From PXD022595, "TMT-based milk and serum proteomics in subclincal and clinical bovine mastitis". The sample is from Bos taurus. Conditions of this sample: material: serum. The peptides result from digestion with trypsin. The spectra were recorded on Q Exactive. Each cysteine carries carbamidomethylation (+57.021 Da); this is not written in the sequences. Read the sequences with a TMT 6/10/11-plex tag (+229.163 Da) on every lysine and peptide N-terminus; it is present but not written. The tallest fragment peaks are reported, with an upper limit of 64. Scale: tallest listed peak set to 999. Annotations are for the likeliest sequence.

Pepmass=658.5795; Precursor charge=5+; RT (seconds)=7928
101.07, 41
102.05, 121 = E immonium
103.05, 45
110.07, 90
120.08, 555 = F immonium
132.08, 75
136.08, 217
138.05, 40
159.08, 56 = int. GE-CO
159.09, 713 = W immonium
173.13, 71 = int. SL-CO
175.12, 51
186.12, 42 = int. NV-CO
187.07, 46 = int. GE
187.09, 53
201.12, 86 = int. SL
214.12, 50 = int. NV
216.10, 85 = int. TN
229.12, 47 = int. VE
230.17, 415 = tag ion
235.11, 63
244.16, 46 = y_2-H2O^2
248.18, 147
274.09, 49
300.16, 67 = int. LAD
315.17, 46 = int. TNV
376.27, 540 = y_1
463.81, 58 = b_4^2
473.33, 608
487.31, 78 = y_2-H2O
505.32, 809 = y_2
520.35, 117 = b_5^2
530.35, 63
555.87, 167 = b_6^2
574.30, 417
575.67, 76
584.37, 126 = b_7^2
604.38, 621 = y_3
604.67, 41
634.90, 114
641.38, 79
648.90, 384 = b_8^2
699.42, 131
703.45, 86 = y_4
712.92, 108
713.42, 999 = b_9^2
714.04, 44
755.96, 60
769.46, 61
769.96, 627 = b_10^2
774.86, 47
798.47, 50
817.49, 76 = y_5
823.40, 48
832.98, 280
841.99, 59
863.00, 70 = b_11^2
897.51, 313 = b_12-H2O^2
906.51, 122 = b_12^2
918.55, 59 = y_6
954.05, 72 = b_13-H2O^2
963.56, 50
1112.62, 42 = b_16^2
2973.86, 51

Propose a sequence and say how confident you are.
LKPELAGEELWSLLADFTNVVEK (confidence 0.99)

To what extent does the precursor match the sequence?
With a calculated m/z of 658.5798, the error comes to -0.4 ppm.